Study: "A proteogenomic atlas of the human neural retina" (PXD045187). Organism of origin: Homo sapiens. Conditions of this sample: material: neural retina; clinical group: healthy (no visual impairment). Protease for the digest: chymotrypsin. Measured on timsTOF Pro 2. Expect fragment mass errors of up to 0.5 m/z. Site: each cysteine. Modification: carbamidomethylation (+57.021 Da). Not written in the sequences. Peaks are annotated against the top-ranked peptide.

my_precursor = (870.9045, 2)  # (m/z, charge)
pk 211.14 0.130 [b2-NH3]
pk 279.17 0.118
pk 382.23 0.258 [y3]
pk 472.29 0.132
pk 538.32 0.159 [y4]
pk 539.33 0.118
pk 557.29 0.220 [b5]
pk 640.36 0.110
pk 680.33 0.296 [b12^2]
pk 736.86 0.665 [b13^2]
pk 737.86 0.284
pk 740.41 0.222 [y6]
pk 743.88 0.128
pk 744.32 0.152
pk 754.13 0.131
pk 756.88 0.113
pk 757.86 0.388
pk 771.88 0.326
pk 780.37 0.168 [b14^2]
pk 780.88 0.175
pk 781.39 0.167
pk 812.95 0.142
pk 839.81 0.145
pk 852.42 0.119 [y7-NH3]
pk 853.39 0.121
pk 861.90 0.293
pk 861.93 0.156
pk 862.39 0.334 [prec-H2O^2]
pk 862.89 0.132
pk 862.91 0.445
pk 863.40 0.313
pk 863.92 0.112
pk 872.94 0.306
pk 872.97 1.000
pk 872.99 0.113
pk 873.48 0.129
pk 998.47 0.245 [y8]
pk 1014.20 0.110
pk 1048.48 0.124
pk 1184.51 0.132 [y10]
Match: VQSNQGEEETTRISY
Confidence: very high, 99%
Share of listed intensity explained: 33%
Bond coverage: 7 of 14
Protein match: Thioredoxin-like protein 1 (TXNL1, O43396)
Measured neutral mass: 1739.794 Da